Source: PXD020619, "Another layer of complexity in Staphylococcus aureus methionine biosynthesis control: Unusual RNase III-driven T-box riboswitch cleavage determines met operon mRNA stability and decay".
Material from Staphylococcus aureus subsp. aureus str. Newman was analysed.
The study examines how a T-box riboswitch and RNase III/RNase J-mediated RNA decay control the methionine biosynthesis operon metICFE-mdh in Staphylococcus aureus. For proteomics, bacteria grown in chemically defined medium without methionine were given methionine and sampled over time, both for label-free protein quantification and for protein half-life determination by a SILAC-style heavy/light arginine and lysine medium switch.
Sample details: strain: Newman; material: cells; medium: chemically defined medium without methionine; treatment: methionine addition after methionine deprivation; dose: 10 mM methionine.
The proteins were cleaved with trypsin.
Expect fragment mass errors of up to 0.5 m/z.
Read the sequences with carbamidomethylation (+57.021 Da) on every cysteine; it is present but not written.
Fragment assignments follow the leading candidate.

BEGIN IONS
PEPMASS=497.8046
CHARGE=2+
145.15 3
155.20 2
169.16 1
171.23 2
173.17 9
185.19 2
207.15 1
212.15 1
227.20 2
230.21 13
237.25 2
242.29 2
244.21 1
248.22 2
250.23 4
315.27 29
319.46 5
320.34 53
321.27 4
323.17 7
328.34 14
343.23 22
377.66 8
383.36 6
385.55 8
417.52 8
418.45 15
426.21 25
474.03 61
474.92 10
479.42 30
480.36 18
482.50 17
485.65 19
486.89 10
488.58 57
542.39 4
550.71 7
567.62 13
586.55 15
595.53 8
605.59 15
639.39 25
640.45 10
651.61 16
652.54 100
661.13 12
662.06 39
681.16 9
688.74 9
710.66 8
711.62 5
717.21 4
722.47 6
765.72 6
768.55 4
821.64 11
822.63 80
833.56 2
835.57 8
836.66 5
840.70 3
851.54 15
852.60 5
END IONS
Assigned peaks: 383.36 y3+ +VEK(+8); 482.50 y4+ +V; 595.53 y5+ +I; 652.54 y6+ +G; 765.72 y7+ +I; 822.63 y8+ +G; 173.17 b2+ +TA; 230.21 b3+ +G; 343.23 b4+ +I; 840.70 b9+; 212.15 b3-H2O+; 145.15 a2+; 315.27 a4+; 488.58 precursor-H2O++
Proposed sequence: TAGIGIVVEK(+8) - 99%
Modified residues: a heavy SILAC label on K10; Precursor error: -0.3 ppm; Backbone bonds with an ion: 7 of 9; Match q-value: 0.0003; From protein: Xanthine phosphoribosyltransferase (xpt, A6QE68); Residues: 147-156; Residues the ladder does not order: T1-A2, V8-E9